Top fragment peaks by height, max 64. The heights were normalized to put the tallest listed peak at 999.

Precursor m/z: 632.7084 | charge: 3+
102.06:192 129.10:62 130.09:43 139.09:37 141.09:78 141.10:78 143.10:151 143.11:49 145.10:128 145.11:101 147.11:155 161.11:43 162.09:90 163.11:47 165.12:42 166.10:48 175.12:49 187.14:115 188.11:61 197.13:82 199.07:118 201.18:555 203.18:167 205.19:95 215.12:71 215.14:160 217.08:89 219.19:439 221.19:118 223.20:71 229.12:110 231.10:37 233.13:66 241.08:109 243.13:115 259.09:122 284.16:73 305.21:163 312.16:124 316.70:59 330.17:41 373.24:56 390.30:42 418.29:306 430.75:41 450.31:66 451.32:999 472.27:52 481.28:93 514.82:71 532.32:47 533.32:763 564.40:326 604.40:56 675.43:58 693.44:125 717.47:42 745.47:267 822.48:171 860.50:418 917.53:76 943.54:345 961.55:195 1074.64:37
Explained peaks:
- y1+, 451.32
- b2+, 533.32
- b5+, 860.50
- b6-H2O+, 943.54
- y2+, 564.40
- b1+, 418.29
- b4+, 745.47
- b6+, 961.55
- imm. E, 102.06
- y4+, 822.48
- cleaved tag, 305.21
- int(TL), 215.14
- y3+, 693.44
- int(LDT-H2O), 312.16
- int(EE), 259.09
- int(DT-H2O), 199.07
- int(LE), 243.13
- int(TL-CO), 187.14
- int(LD), 229.12
- int(EE-H2O), 241.08
- int(DT), 217.08
- int(TL-H2O), 197.13
- y3-H2O+, 675.43
- a3+, 604.40
- a1+, 390.30
- int(LDT), 330.17
- b7+, 1074.64
- int(EE-CO), 231.10
Potential peptides:
  [iTRAQ8plex]-LDVLDTLEEIK[iTRAQ8plex] (prob. 0.99)
Modified residues: an iTRAQ 8-plex tag on the N-terminus and an iTRAQ 8-plex tag on K11
Chemical formula: C71[13C]14H146N18[15N]2O27
Bond coverage: 9 of 10
Protein: Adenylosuccinate synthetase (purA, B0JXF6)
Organism: Microcystis aeruginosa
Neutral mass: 1895.103 Da
Order not fixed by the main ion series: V3-L4

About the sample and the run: Sample: Microcystis aeruginosa. Recorded for this sample: strain: FACHB-905; material: cells; medium: BG-11 with varied phosphorus; time: 7 days; mixed conditions: phosphorus 5.4 mg/L (2 replicates), 0.054 mg/L (3 replicates), 0 mg/L (3 replicates); fraction: SCX fraction 5. Proteolysis was carried out with trypsin. Setup: Q Exactive HF, HCD.